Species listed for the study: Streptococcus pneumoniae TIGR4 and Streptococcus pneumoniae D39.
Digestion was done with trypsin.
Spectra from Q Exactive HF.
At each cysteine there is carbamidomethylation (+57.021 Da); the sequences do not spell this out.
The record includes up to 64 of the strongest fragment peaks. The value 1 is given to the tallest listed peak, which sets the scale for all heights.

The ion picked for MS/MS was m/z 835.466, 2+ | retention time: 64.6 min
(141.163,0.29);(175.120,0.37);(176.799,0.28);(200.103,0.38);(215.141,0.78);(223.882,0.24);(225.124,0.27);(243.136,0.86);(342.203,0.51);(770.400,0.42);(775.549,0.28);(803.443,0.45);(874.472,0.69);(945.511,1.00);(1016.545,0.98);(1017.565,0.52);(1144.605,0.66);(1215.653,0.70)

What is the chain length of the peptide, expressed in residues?
Peptide length = 16 residues.

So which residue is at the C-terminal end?
It is arginine (R).

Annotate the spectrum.
175.120: y1+ +R | 803.443: y7+ | 874.472: y8+ +A | 945.511: y9+ +A | 1016.545: y10+ +A | 1144.605: y11+ +Q | 1215.653: y12+ +A | 243.136: b2+ +EL | 342.203: b3+ +V | 225.124: b2-H2O+ | 215.141: a2+ | 200.103: internal-AQ

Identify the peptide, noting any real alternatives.
ELVLAQAAATNSNIVR 99%

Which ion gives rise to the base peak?
The ion y9+ gives the peak at m/z 945.511; it corresponds to the last 9 residues (AATNSNIVR), charge 1+.